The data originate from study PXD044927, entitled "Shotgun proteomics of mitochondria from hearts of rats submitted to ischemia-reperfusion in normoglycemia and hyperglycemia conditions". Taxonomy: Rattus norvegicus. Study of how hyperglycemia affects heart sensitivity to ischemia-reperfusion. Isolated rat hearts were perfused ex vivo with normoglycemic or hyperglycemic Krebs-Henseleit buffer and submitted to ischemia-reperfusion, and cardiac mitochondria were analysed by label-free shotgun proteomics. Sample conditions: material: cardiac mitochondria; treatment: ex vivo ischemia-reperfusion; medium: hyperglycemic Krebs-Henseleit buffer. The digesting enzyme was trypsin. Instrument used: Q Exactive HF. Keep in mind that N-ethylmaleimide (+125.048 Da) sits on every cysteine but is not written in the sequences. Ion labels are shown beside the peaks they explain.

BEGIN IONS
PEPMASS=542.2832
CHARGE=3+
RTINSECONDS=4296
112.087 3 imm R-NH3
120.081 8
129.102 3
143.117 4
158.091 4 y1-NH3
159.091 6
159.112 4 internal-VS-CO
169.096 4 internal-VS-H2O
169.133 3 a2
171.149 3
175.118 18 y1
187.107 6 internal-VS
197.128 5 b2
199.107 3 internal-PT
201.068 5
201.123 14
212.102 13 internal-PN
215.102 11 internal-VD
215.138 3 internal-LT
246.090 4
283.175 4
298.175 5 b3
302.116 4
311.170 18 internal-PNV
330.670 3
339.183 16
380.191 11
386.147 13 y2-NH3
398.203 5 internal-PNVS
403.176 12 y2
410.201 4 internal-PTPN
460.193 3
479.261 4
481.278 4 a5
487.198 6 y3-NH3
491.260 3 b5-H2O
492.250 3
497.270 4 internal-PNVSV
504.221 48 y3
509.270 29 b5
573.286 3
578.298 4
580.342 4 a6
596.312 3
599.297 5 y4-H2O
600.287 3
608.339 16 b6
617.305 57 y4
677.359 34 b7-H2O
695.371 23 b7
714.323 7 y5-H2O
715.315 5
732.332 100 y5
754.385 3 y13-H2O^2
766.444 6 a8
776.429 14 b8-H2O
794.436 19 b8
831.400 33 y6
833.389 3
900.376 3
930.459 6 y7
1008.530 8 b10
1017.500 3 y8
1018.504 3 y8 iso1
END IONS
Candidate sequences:
* VPTPNVSVVDLTCR, probability 98%
Modified residues: only the fixed ones; Share of listed intensity explained: 83%; Cleavages seen: 11 of 13; Residues the ladder does not order: V1-P2, P4-N5